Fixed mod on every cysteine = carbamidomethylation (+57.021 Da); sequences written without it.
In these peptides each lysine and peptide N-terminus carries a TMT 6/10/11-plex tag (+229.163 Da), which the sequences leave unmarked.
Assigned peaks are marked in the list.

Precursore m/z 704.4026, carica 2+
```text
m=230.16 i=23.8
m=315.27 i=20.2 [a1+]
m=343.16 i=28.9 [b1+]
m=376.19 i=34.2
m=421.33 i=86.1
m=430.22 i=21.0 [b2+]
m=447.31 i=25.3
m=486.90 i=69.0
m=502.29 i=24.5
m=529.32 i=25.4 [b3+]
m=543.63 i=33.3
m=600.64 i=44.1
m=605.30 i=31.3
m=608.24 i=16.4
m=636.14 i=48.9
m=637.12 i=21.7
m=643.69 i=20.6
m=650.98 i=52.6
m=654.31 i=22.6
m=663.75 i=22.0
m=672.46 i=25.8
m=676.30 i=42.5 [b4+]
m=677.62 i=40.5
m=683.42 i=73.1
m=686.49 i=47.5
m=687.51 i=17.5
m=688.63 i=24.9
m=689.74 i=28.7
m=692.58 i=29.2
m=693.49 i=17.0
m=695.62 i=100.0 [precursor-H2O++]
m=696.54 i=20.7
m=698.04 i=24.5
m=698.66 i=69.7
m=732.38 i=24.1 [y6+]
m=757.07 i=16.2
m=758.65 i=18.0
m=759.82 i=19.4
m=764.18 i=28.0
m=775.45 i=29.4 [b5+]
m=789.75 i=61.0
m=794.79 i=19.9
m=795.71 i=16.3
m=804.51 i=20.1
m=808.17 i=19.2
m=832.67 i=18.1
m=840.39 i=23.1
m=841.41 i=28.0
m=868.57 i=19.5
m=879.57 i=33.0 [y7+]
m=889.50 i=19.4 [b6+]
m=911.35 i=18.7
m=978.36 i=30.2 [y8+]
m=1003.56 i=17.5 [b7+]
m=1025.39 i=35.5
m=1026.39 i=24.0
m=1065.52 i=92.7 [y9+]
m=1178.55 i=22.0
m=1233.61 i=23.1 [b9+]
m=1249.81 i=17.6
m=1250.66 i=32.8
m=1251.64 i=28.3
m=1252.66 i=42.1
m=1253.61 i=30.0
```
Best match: LSVFVNNMVR
Confidence: 99%
Precursor error: -0.0 ppm
From protein: Cathepsin F (CTSF, Q9UBX1)
Residues: 208-217
Measured neutral mass: 1406.791 Da
Stretches of unproven order: M8-V9

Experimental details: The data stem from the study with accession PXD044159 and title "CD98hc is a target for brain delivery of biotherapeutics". The sample originates from Homo sapiens. The protease used was trypsin. Instrument and fragmentation method: Orbitrap Fusion, CID. Low-resolution MS/MS; allow 0.5 m/z on fragment masses.